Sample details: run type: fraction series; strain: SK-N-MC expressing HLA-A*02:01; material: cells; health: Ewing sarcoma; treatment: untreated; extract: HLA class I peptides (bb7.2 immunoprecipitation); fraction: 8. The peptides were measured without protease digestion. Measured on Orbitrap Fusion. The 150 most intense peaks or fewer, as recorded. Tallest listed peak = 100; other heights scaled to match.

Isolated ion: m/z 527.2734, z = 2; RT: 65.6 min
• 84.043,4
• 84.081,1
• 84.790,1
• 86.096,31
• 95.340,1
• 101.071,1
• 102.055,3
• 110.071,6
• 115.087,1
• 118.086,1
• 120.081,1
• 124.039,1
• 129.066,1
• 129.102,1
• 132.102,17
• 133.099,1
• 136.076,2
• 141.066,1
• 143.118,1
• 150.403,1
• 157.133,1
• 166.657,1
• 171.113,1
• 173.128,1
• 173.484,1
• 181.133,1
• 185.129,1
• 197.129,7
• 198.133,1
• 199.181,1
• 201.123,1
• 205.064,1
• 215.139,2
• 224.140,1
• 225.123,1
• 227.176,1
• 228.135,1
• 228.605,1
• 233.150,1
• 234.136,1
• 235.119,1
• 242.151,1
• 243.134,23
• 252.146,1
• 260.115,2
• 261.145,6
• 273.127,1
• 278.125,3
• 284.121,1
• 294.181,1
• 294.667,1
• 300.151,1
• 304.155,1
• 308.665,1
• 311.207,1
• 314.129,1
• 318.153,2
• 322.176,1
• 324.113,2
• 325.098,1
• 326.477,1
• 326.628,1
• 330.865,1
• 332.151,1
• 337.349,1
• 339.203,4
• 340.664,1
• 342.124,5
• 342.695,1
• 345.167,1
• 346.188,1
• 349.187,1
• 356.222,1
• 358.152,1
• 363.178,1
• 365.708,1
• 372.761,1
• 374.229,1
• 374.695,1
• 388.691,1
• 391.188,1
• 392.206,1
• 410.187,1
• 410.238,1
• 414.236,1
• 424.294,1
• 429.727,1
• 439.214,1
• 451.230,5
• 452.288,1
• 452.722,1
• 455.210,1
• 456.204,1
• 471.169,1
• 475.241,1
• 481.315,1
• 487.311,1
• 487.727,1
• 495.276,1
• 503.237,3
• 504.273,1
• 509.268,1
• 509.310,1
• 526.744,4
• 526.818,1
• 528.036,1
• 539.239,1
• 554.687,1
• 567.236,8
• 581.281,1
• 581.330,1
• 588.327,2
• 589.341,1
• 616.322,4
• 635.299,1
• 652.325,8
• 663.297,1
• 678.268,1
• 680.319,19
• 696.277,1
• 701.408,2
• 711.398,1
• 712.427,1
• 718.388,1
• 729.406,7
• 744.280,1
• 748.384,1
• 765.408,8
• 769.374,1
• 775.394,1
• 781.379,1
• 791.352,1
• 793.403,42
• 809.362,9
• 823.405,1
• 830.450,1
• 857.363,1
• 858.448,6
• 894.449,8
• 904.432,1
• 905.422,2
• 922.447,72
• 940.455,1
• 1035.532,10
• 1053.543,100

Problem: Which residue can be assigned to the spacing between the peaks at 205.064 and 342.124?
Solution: The distance between the peaks is 137.060, which fits the residue mass of histidine (H), 137.059.

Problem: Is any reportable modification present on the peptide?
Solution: Yes, the peptide is modified: oxidation on M2.

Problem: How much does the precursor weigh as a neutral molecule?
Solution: First m/z − 1.00728, then × 2: 1052.532 Da.

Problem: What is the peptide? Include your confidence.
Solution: GM(+15.99)HPQLLEL (99%)

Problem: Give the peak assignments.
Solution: 1053.543 -> precursor+ | 922.447 -> b8+ | 793.403 -> b7+ | 86.096 -> immonium L/I | 243.134 -> y2-H2O+ | 680.319 -> b6+ | 132.102 -> y1+ | 567.236 -> b5+ | 652.325 -> a6+ | 765.408 -> a7+ | 894.449 -> a8+ | 729.406 -> b7-CH4SO+ | 858.448 -> b8-CH4SO+ | 261.145 -> y2+ | 110.071 -> immonium H | 342.124 -> b3+ | 616.322 -> b6-CH4SO+ | 84.043 -> immonium E-H2O | 339.203 -> int. PQL | 503.237 -> b5-CH4SO+ | 102.055 -> immonium E | 278.125 -> b3-CH4SO+ | 324.113 -> b3-H2O+ | 905.422 -> b8-NH3+ | 235.119 -> int. HP | 340.664 -> b6++ | 374.229 -> y3+ | 363.178 -> int. HPQ | 199.181 -> int. LL-CO | 539.239 -> a5+ | 775.394 -> b7-H2O+ | 452.288 -> int. PQLL | 581.330 -> int. PQLLE | 101.071 -> immonium Q | 904.432 -> b8-H2O+ | 663.297 -> b6-NH3+ | 712.427 -> y6+ | 227.176 -> int. LL | 452.722 -> b8-H2O++ | 487.311 -> y4+ | 284.121 -> b5++ | 141.066 -> b2-CH4SO+ | 314.129 -> a3+ | 205.064 -> b2+ | 356.222 -> y3-H2O+ | 495.276 -> precursor-CH4SO++ | 242.151 -> int. QL | 332.151 -> b6-NH3++ | 388.691 -> b7-NH3++

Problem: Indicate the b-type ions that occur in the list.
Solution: b2, b3, b5, b6, b7 and b8.